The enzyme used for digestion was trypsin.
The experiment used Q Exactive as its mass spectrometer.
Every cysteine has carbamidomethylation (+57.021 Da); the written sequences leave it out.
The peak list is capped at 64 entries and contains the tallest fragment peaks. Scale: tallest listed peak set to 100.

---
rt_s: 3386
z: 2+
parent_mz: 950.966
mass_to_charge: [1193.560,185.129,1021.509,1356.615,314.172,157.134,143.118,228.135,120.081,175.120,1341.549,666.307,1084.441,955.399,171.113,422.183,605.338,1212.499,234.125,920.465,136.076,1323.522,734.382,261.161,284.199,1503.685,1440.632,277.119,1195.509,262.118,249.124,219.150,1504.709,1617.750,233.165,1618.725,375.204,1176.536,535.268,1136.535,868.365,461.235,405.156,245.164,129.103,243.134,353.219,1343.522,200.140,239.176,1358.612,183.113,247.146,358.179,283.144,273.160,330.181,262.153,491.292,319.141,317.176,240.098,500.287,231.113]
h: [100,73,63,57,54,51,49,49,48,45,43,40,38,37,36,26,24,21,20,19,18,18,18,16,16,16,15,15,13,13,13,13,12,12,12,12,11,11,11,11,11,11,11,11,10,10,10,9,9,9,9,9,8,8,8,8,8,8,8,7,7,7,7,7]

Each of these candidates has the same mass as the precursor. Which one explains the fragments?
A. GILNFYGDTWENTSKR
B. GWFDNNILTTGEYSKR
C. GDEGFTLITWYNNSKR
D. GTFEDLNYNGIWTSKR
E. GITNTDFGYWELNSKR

A: GILNFYGDTWENTSKR. The b and y ion matches total 13 for A, 1 for B, 1 for C, 2 for D and 2 for E.

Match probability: 99%
Labelled peaks: immonium F = 120.08 | immonium Y = 136.08 | a2 = 143.12 | b2 = 171.11 | y1 = 175.12 | b3 = 284.20 | internal-LNF = 375.20 | y4 = 491.29 | y5 = 605.34 | y6 = 734.38 | y7 = 920.47 | y8 = 1021.51 | y9 = 1136.54 | y10-NH3 = 1176.54 | y10 = 1193.56 | y11 = 1356.62 | y12 = 1503.69 | y13 = 1617.75
Likely also present: ALEFVEQESSDMICSR, charge 2, m/z 950.93; its peaks: b2 = 185.13 | y2 = 262.15 | b3 = 314.17 | y3 = 422.18 | y4 = 535.27 | y5 = 666.31 | y7 = 868.37 | y8 = 955.40 | y9 = 1084.44 | y10 = 1212.50 | y11 = 1341.55